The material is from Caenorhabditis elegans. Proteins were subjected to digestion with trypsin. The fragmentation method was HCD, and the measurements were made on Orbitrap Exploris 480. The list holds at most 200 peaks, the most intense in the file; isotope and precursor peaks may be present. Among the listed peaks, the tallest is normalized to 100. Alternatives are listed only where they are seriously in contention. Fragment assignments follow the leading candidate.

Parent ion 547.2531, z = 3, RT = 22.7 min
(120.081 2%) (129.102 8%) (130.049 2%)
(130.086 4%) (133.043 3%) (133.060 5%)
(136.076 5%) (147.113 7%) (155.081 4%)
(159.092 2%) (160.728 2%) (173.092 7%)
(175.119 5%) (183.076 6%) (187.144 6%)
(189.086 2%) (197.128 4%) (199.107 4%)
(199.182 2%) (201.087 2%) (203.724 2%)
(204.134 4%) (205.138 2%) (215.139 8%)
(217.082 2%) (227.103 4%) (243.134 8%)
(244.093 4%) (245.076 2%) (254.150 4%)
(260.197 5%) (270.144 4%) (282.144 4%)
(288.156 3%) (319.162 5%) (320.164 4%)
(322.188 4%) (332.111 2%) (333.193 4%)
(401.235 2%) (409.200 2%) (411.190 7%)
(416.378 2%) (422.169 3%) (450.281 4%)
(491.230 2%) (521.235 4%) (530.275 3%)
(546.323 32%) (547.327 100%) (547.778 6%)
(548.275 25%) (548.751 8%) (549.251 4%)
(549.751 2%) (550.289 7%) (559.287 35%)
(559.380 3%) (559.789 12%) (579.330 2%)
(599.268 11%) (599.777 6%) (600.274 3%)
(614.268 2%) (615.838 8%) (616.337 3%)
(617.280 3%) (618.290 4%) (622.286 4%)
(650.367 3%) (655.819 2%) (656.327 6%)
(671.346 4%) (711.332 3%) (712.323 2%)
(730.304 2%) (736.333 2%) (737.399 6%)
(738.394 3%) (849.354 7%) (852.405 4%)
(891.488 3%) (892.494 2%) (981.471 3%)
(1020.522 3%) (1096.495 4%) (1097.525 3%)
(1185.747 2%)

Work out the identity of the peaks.
147.113 is y1, 450.281 is y3, 579.330 is y4, 650.367 is y5, 737.399 is y6, 981.471 is y8, 491.230 is y8++, 1096.495 is y9, 599.268 is y10++, 655.819 is y11++, 201.087 is b2, 129.102 is y1-H2O, 130.086 is y1-NH3, 711.332 is y12-H2O++, 183.076 is b2-H2O, 173.092 is a2, 332.111 is internal TDD, 120.081 is F immonium

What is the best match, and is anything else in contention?
EAELTDDESAEFRK
Estimated probability: 99%